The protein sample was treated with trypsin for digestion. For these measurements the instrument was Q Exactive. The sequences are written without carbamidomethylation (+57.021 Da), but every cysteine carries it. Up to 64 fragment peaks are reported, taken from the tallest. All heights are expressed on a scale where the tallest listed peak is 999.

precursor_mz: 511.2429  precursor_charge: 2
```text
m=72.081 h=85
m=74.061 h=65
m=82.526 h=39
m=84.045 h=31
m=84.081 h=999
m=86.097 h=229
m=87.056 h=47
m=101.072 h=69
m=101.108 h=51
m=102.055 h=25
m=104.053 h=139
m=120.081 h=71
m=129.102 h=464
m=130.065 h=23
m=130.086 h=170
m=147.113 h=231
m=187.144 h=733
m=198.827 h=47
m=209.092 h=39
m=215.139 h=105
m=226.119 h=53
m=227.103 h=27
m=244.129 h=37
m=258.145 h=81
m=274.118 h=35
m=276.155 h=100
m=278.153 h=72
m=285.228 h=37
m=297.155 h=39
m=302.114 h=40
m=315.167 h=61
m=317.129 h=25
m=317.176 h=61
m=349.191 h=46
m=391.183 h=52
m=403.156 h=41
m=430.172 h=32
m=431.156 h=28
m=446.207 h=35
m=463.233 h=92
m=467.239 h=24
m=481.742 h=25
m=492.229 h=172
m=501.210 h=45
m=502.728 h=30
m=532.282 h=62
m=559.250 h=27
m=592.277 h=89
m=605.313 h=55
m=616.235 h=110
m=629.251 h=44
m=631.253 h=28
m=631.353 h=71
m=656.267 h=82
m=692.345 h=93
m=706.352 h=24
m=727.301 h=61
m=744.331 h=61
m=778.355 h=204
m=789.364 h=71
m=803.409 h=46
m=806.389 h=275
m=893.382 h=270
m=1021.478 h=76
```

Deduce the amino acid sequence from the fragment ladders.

With m/z 511.2429 and charge 2+, the precursor has a neutral mass of 1020.471 Da.

The y-ion series, read from the C-terminus, with a start of 19.018 (water plus a proton):
y1 147.113: +128.095 = K
y2 278.153: +131.040 = M
y3 349.191: +71.038 = A
y4 463.233: +114.042 = N
y5 592.277: +129.044 = E
y6 778.355: +186.078 = W
y7 893.382: +115.027 = D
Going from the last y ion to the whole peptide (MH+): 128.10 = K

The b-ion series, read from the N-terminus, with a start of 1.007 (one proton):
b2 244.129: +243.122 = a gap consistent with D + K, or R + S
b4 559.250: +315.121 = a gap consistent with E + W
b6 744.331: +185.081 = a gap consistent with A + N, or G + Q
Last b ion to MH+ minus water: 259.14 = a gap consistent with K + M

With a calculated mass of 1020.470 Da, KDWENAMK is the matched peptide.

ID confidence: 99%
Explained peaks: 84.05 imm E-H2O | 84.08 imm K-NH3 | 87.06 imm N | 101.11 a1+ | 102.06 imm E | 104.05 imm M | 129.10 y1-H2O+ | 130.09 y1-NH3+ | 147.11 y1+ | 226.12 b2-H2O+ | 227.10 b2-NH3+ | 244.13 b2+ | 278.15 y2+ | 317.13 NAM internal | 349.19 y3+ | 430.17 WEN internal | 431.16 DWE internal | 446.21 y4-NH3+ | 463.23 y4+ | 501.21 WENA internal | 502.73 precursor-NH3++ | 559.25 b4+ | 592.28 y5+ | 656.27 b5-NH3+ | 727.30 b6-NH3+ | 744.33 b6+ | 778.36 y6+ | 893.38 y7+ | 1021.48 precursor+
Probably mixed in: TLNSITDEK, charge 2, m/z 510.76; its peaks: 215.14 b2+ | 276.16 y2+ | 391.18 y3+ | 492.23 y4+ | 605.31 y5+ | 692.35 y6+ | 806.39 y7+